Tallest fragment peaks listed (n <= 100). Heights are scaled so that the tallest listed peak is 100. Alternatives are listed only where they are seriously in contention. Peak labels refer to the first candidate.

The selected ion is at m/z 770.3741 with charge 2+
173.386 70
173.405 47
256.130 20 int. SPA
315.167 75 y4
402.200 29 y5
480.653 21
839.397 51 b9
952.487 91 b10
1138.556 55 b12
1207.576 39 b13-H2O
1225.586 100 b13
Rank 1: HASASQGTVIGESPAAG
Estimated confidence: 90%
Molecular formula: C63H102N20O25
Error: +0.7 ppm
Share of listed intensity explained: 77%
Backbone bonds with an ion: 4 of 16
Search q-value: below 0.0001
Source protein: non-specific serine/threonine protein kinase (pknB1, A0A0D8FTE6)
Residues: 469-485
Termini: one end was not made by the enzyme
Residues whose order the peaks leave open: H1-V9, G11-E12, P14-G17

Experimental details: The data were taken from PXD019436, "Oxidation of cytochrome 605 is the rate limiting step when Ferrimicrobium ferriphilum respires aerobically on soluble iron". The sample was obtained from Ferrimicrobium acidiphilum DSM 19497. Recorded for this sample: run type: fraction series; strain: DSM 19497; material: cells; fraction: basic reverse phase fraction 04. The digesting enzyme was trypsin. Instrument used: Orbitrap Fusion. Fragmentation used: HCD.